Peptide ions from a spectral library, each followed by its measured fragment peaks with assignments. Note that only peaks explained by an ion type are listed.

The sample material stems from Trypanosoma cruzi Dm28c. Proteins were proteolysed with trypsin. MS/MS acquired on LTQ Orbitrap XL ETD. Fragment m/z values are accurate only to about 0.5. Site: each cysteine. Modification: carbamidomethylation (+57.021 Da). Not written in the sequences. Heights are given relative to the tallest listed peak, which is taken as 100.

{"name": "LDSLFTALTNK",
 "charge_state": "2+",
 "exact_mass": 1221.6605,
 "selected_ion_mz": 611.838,
 "ions": [[995.5, 16, "y9 isotope"], [994.5, 33, "y9"], [907.5, 12, "y8"], [843.4, 11, "b8-H2O"], [795.5, 33, "y7 isotope"], [794.4, 100, "y7"], [748.4, 12, "b7"], [730.4, 11, "b7-H2O"], [677.4, 8, "b6"], [659.4, 10, "b6-H2O"], [648.5, 19, "y6 isotope"], [647.3, 82, "y6"], [577.2, 9, "b5 isotope"], [576.3, 25, "b5"], [558.3, 17, "b5-H2O"], [548.3, 10, "a5"], [547.3, 10, "y5 isotope"], [546.3, 35, "y5"], [488.9, 33, "y9-H2O^2"], [476.3, 7, "y4 isotope"], [475.2, 28, "y4"], [429.3, 7, "b4"], [411.3, 15, "b4-H2O"], [401.3, 8, "a4"], [362.2, 18, "y3"], [316.2, 16, "b3"], [298.0, 16, "b3-H2O"], [229.1, 7, "b2"]]}
Conf.: confident

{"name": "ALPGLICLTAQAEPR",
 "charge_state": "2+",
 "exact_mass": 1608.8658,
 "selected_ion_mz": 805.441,
 "ions": [[1339.7, 9, "b13 isotope"], [1338.7, 10, "b13"], [1210.7, 4, "b12 isotope"], [1209.7, 5, "b12"], [1159.5, 2, "y10 isotope"], [1158.5, 7, "y10"], [1138.7, 4, "b11"], [1046.6, 2, "y9 isotope"], [1045.5, 12, "y9"], [1011.6, 2, "b10 isotope"], [1010.7, 3, "b10"], [886.5, 2, "y8 isotope"], [885.6, 3, "y8"], [838.6, 4, "b8"], [773.6, 3, "y7 isotope"], [772.4, 8, "y7"], [770.1, 3, "y14^2"], [725.4, 3, "b7"], [713.5, 100, "y13^2"], [671.4, 5, "y6"], [654.4, 2, "y6-NH3"], [601.4, 2, "y5 isotope"], [600.4, 4, "y5"], [565.4, 3, "b6"], [537.3, 2, "a6"], [472.3, 4, "y4"], [452.4, 3, "b5"], [401.3, 3, "y3"], [272.2, 5, "y2"]]}
Conf.: confident

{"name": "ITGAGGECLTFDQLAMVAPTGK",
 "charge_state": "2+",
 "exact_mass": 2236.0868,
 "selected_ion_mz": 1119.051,
 "ions": [[1836.8, 22, "b18 isotope"], [1835.8, 26, "b18"], [1818.8, 13, "b18-NH3"], [1765.8, 43, "b17 isotope"], [1764.8, 34, "b17"], [1746.7, 18, "b17-H2O"], [1651.8, 34, "y15"], [1648.7, 17, "b16-NH3"], [1534.6, 12, "b15"], [1518.6, 16, "b15-NH3 isotope"], [1517.7, 15, "b15-NH3"], [1491.7, 16, "y14"], [1463.5, 12, "b14"], [1445.6, 14, "b14-H2O"], [1379.7, 71, "y13 isotope"], [1378.6, 90, "y13"], [1350.5, 15, "b13"], [1131.6, 13, "y11 isotope"], [1130.6, 23, "y11"], [1089.5, 15, "b11-H2O"], [1016.5, 12, "y10 isotope"], [1015.6, 20, "y10"], [1012.2, 28, "y20^2"], [888.5, 15, "y9 isotope"], [887.5, 27, "y9"], [775.4, 12, "y8 isotope"], [774.4, 58, "y8"], [728.4, 17, "b8-H2O"], [703.4, 37, "y7"], [572.3, 15, "y6"], [474.3, 21, "y5 isotope"], [473.3, 100, "y5"], [455.1, 11, "y5-H2O"], [403.1, 16, "y4 isotope"], [402.2, 51, "y4"], [384.3, 24, "y4-H2O"]]}
Conf.: confident